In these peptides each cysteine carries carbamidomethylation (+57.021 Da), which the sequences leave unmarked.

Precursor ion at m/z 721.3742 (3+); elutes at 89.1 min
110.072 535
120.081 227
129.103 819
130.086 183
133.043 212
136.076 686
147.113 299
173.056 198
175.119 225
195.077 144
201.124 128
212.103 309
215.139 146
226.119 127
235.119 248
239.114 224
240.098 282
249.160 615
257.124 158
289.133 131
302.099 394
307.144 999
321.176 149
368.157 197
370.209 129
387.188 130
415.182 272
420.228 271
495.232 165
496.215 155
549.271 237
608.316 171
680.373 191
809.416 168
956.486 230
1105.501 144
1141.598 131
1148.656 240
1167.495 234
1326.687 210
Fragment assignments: y1 = 175.119; y6 = 680.373; y7 = 809.416; y8 = 956.486; y10 = 1141.598; b2 = 257.124; b2-H2O = 239.114; b2-NH3 = 240.098; b3-NH3 = 368.157; b4-H2O = 495.232; b4-NH3 = 496.215; b5-H2O = 608.316; int QQI = 370.209; int EGLS = 387.188; F immonium = 120.081
Putative IDs:
1. QQQQIPNPSGKFEGLSTFR, 0.90
Precursor mass error: +4.2 ppm | Matched intensity: 26% | Bonds covered: 6 of 18 | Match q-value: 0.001 | Protein: Stabilizer of axonemal microtubules 2 (Saxo2, Q8BQB6) | Neutral mass: 2161.101 Da

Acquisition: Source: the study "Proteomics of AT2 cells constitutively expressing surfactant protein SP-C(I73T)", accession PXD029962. Sample origin: Mus musculus. Proteolytic enzyme: trypsin. Note that the data were acquired on Q Exactive HF with HCD fragmentation.